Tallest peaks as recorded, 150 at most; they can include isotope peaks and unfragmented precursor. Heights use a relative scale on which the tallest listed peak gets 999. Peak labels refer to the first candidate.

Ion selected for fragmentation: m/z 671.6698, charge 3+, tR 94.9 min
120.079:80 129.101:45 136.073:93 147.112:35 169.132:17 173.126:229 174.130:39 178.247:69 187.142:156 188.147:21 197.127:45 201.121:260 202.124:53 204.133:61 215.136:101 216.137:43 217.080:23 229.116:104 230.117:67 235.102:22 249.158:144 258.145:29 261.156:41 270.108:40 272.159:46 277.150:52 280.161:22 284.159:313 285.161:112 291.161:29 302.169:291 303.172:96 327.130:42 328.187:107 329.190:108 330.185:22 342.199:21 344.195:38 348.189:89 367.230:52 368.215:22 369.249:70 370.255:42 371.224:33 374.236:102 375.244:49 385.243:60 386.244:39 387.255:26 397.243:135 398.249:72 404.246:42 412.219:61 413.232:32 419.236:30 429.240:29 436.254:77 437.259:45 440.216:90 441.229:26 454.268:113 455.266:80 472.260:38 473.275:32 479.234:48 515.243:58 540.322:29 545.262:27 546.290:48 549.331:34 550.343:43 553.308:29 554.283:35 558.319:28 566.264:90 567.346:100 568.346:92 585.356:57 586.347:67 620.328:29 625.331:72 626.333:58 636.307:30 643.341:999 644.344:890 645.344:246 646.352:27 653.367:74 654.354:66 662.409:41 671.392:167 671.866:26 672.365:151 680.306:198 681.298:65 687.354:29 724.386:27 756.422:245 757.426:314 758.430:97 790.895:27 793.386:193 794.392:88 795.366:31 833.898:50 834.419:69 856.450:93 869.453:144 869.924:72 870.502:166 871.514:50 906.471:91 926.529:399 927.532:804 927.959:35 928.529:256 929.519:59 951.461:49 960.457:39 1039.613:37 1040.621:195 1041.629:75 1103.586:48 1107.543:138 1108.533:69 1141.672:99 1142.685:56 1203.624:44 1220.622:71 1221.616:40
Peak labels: y1 at 147.112, y2 at 261.156, y3 at 348.189, y4 at 479.234, y5 at 566.264, y6 at 680.306, y7 at 793.386, y8 at 906.471, b2 at 216.137, b6 at 687.354, b6 2+ at 344.195, b7 at 834.419, b10 at 1107.543, b11 at 1220.622, b13 2+ at 724.386, y1-H2O at 129.101, y15-H2O 2+ at 833.898, b4-NH3 at 441.229, b10-H2O 2+ at 545.262, imm(F) at 120.079, y7 M+1 at 794.392, b11 M+1 at 1221.616
Likeliest peptide: SKLEQTFGSELLNSMSNK
ID confidence: 90%
Other possibilities: none
PTMs: none | Molecular formula: C85H141N23O31S | Calculated monoisotopic mass: 2011.9885 Da | Mass error: -0.4 ppm | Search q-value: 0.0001
Further peaks fit a co-eluting peptide: SLTIGLIPGDGIGK/2 at m/z 670.89, with y2 at 204.133, b3 at 302.169, y6 at 546.290, y7 at 643.341, y10 at 926.529, y11 at 1039.613

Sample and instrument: The sample: organism: Saccharomyces cerevisiae. Digestion of the proteins employed trypsin. Method used for fragmentation: HCD.